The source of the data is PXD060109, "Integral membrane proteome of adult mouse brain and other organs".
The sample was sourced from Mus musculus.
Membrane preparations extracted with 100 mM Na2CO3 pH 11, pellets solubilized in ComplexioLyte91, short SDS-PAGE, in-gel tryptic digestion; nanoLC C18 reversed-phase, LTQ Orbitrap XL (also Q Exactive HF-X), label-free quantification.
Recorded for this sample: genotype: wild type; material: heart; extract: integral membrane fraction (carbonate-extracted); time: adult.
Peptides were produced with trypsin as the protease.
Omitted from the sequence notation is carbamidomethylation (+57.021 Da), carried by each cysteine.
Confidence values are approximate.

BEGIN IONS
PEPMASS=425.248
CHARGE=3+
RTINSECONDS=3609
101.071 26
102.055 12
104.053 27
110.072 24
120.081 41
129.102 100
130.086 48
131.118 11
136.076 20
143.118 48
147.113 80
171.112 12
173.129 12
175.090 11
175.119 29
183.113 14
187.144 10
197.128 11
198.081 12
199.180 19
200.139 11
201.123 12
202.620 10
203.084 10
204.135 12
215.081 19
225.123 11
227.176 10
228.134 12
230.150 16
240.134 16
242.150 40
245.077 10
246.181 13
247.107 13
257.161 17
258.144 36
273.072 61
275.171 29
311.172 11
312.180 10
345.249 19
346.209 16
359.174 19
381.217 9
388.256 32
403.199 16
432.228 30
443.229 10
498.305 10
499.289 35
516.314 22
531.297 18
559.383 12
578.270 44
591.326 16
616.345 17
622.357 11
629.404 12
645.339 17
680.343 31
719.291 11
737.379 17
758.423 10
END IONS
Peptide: TKAMVNLQIQK (99%)
PTMs: none
Formula: C55H100N16O16S
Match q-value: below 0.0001
Protein: CDGSH iron-sulfur domain-containing protein 1 (Cisd1, Q91WS0)
Protein positions: 41-51
Protein's organism: Mus musculus
Residues the ladder does not order: T1-K2, A3-M4
Matched peaks: 101.07 is imm Q, 104.05 is imm M, 129.10 is y1-H2O, 130.09 is y1-NH3, 147.11 is y1, 230.15 is b2, 257.16 is y2-H2O, 258.14 is y2-NH3, 275.17 is y2, 388.26 is y3, 432.23 is b4, 498.31 is y4-H2O, 499.29 is y4-NH3, 516.31 is y4, 531.30 is b5, 629.40 is y5, 645.34 is b6, 758.42 is b7